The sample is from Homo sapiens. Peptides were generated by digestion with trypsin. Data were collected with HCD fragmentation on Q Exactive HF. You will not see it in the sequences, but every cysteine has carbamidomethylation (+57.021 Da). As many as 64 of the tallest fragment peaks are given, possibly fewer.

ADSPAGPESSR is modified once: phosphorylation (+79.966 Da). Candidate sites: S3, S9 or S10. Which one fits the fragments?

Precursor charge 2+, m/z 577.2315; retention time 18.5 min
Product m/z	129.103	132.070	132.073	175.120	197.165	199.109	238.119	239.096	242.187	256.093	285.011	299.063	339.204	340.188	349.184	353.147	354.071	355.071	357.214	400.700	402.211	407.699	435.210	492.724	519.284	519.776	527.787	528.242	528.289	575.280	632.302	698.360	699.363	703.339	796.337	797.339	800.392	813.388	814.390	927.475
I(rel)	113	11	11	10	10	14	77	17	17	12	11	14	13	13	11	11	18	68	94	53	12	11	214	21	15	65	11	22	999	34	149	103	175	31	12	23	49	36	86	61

Checked against y8^2 at 400.700, y6 at 632.302 and y8 at 800.392: S3 fits, no fit for S9. y8^2 at 400.700, y6 at 632.302 and y8 at 800.392 can be explained by S3 but not by S10. The answer is S3, corresponding to ADS[Phospho]PAGPESSR.

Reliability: 0.99
Peak labels: 175.120 (y1); 256.093 (b3-H3PO4); 349.184 (y3); 353.147 (b4-H3PO4); 354.071 (b3); 400.700 (y8^2); 435.210 (y9-H3PO4^2); 492.724 (y10-H3PO4^2); 528.242 (p-H3PO4^2); 575.280 (y5); 632.302 (y6); 703.339 (y7); 800.392 (y8)